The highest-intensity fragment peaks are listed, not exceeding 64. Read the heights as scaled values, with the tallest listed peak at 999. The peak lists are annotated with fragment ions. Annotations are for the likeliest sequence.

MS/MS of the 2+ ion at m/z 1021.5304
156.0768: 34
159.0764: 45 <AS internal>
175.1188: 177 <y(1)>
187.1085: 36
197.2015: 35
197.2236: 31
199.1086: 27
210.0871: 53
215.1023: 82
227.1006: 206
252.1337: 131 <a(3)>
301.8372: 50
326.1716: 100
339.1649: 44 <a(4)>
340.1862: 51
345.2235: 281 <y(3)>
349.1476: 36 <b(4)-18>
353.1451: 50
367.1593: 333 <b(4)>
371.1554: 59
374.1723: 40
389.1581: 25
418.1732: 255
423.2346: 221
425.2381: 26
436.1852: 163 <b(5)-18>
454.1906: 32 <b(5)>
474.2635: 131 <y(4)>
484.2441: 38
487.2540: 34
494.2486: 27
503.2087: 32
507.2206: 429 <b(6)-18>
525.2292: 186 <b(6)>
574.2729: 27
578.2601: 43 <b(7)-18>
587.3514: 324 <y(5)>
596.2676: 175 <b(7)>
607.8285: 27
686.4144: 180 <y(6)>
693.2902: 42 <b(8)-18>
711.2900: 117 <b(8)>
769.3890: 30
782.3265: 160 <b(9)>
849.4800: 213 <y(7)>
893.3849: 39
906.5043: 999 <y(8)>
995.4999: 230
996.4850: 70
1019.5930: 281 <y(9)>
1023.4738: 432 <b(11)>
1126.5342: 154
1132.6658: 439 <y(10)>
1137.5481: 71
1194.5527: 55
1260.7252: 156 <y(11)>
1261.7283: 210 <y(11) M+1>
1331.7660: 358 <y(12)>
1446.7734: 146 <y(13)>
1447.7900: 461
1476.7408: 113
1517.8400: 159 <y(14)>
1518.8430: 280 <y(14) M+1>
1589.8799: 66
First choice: (-17.03)-QPASSAADAQLLGYVLEGIR
Chance of being right: 99%
PTMs: cyclisation to pyroglutamate on the N-terminus
Share of listed intensity explained: 70%
Cleavages seen: 15 of 19
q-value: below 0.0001
Protein: Linoleate diol synthase (SMACR_09193, A0A8S9A3N1)
Location: 969-988
Organism: Sordaria macrospora
Measured neutral mass: 2041.046 Da
Residues whose order the peaks leave open: Q1-S4, G18-I19

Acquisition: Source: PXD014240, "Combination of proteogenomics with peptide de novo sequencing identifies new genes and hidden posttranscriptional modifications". Source species: Sordaria macrospora. Recorded for this sample: strain: R19027 (wild type); genotype: wild type; genome: PRJNA391581; material: mycelium; time: 7 days; medium: BMM liquid medium; method: trypsin digestion, pH 8. Proteins were cut into peptides with trypsin.